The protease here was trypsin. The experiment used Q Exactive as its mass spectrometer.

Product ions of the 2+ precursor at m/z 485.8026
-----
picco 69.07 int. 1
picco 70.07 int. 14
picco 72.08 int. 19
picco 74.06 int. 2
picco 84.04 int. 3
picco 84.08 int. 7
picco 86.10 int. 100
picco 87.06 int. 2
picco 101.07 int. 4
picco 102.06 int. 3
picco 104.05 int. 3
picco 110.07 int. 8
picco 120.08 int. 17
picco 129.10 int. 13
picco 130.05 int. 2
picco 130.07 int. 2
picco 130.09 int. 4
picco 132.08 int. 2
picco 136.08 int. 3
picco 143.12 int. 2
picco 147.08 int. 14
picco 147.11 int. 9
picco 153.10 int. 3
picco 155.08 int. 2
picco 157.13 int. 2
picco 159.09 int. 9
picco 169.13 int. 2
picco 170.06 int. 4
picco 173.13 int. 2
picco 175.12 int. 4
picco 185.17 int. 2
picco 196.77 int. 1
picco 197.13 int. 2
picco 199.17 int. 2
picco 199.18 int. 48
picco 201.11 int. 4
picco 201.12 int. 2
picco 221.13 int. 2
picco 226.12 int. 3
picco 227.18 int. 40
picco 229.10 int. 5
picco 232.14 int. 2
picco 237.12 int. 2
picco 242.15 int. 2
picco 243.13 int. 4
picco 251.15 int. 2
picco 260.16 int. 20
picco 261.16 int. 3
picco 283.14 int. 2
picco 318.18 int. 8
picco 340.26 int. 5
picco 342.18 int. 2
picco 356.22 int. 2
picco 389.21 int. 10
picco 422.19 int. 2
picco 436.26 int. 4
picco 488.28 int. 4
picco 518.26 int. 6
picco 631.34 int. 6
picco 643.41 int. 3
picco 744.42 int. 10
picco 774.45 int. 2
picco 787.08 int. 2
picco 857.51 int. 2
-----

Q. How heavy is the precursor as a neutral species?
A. Multiplying (m/z − 1.00728) by 2 gives a neutral mass of 969.591 Da.

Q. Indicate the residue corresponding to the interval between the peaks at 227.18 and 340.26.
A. Observed difference: 113.08. Matching residue: leucine or isoleucine (L/I). Residue mass: 113.08.

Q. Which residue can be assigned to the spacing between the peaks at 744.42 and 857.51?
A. It works out to 113.09, which fits leucine or isoleucine (L/I) (residue mass 113.08).

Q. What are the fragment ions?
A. immonium L/I (86.10), a2 (199.18), b2 (227.18), y1-H2O (129.10), y7 (744.42), y4 (389.21), y1 (147.11), y3 (318.18), immonium K-NH3 (84.08), y6 (631.34), y5 (518.26), b3 (340.26), y1-NH3 (130.09), internal-LE (243.13), immonium E-H2O (84.04), y2 (261.16), immonium E (102.06), internal-LLE (356.22), y8 (857.51), immonium N (87.06)

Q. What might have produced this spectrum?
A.
1) ILLLEAGNK (99%)

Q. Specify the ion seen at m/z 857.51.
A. m/z 857.51 is labelled y8, which refers to the last 8 residues (LLLEAGNK), charge 1+.

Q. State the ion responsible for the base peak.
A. The identity of the m/z 86.10 peak is immonium L/I: the immonium ion of leucine or isoleucine.

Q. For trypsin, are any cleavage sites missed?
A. None.